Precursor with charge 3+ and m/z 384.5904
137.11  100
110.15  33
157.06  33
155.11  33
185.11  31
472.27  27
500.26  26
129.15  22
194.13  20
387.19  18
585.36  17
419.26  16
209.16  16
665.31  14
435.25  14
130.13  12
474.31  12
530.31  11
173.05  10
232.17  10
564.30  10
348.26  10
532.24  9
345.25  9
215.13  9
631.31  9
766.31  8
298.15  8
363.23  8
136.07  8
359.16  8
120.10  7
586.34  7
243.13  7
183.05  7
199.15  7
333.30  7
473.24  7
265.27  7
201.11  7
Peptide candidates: no confident match
Observed mass: 1150.749 Da

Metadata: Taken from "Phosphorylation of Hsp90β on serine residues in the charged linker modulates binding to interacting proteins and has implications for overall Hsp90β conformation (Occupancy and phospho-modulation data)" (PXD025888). The sample was prepared from Homo sapiens. These spectra were measured on Orbitrap Fusion. The fragment scans are low resolution (about ±0.5 m/z).